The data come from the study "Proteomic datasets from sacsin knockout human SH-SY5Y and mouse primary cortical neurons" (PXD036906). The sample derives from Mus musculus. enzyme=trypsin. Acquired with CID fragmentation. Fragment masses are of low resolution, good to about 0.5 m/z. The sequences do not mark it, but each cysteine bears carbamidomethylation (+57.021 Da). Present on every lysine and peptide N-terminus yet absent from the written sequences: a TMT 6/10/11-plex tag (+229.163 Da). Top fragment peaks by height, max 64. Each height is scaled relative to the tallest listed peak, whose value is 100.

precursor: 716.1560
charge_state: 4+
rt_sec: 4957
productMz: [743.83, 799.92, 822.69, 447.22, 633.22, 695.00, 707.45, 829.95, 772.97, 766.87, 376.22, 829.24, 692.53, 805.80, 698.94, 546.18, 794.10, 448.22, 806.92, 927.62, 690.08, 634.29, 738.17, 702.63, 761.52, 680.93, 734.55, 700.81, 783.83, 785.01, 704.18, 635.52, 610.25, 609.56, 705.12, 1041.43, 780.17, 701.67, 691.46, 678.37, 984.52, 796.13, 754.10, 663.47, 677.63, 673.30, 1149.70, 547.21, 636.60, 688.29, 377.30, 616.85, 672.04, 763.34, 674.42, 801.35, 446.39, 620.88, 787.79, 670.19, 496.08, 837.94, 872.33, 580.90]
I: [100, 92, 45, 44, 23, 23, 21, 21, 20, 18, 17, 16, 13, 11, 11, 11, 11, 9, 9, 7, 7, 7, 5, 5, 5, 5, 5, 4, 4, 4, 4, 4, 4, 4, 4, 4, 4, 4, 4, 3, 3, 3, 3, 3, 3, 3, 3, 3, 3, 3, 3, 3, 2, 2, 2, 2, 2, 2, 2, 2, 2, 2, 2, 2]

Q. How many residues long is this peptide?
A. It has 19 residues.

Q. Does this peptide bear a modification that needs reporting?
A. No, none.

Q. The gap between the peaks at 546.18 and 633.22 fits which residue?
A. The gap is 87.04, which matches serine (S), residue mass 87.03.

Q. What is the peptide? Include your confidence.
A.
1. EKPQDVDLPYPLNNFSVAK [99%]

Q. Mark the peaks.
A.
376.22 y1
377.30 y1 isotope
447.22 y2
448.22 y2 isotope
546.18 y3
547.21 y3 isotope
633.22 y4
634.29 y4 isotope
688.29 a2
691.46 y10^2+
692.53 b8^2+
822.69 b10^2+
927.62 b12^2+
984.52 b13^2+
1041.43 b14^2+

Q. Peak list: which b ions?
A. b8, b10, b12, b13 and b14.